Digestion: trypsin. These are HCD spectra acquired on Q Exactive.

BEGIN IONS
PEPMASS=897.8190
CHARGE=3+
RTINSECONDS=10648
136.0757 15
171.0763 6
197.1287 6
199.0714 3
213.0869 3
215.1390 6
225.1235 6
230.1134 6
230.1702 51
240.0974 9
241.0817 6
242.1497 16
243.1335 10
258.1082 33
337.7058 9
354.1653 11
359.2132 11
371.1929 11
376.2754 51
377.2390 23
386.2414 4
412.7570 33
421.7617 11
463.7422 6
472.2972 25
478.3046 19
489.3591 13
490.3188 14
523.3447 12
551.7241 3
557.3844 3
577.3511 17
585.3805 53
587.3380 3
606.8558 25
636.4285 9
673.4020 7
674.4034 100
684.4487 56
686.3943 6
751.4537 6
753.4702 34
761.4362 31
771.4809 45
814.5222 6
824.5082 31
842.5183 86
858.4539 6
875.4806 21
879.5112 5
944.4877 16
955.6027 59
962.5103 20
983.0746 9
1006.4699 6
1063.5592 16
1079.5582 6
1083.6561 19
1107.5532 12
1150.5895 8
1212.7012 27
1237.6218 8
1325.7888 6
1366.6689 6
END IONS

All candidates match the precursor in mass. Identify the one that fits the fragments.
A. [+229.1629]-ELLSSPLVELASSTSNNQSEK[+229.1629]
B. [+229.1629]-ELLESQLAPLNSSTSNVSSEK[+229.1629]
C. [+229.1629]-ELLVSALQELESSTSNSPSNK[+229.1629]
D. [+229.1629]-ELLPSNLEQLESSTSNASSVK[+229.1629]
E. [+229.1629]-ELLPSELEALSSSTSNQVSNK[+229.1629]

C. Matches among the b and y ions: 4 for A, 4 for B, 22 for C, 4 for D and 6 for E.

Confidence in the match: 99%
Fragment matches: int EL-CO at 215.1390, int EL-H2O at 225.1235, int QE-CO at 230.1134, tag ion at 230.1702, int QE-H2O at 240.0974, int LQ at 242.1497, int EL at 243.1335, int QE at 258.1082, y4++ at 337.7058, b1 at 359.2132, int LQE at 371.1929, y1 at 376.2754, b2 at 472.2972, y2 at 490.3188, a3 at 557.3844, y3 at 577.3511, b3 at 585.3805, y4 at 674.4034, b4 at 684.4487, b5-H2O at 753.4702, y5 at 761.4362, b5 at 771.4809, a6 at 814.5222, b6-H2O at 824.5082, b6 at 842.5183, y6-NH3 at 858.4539, y6 at 875.4806, b7 at 955.6027, y7 at 962.5103, y8 at 1063.5592, b8 at 1083.6561, y9 at 1150.5895, b9 at 1212.7012, y10 at 1237.6218, b10 at 1325.7888, y11 at 1366.6689